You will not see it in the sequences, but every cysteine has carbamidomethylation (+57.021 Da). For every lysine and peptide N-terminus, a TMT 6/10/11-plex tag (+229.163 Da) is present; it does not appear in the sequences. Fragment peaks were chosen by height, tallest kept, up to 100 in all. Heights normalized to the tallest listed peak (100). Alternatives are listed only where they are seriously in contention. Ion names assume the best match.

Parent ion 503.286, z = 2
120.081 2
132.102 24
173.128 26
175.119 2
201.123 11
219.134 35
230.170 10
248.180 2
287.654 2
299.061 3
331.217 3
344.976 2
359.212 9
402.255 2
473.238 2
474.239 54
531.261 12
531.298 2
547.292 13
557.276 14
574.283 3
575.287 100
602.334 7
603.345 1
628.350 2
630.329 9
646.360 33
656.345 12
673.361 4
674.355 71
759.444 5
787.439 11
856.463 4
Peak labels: 132.102 = y1, 201.123 = y2-H2O, 219.134 = y2, 230.170 = cleaved tag, 331.217 = a1, 359.212 = b1, 474.239 = b2, 547.292 = a3, 557.276 = b3-H2O, 575.287 = b3, 646.360 = a4, 656.345 = b4-H2O, 674.355 = b4, 759.444 = a5, 787.439 = b5, 856.463 = b6-H2O
Ranking:
1. EDTVISI [70%]
2. EDTVISL [30%]
Leucine and isoleucine cannot be told apart here.

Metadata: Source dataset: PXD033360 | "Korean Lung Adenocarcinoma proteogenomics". The sample was taken from Homo sapiens. Conditions of this sample: material: lung tissue; clinical group: never-smoker lung adenocarcinoma without EGFR or ALK alteration; extract: tryptic peptides, high-pH reversed-phase fraction, global proteome; fraction: 16. Protease: trypsin. Fragmentation was carried out by HCD, with Q Exactive as the instrument.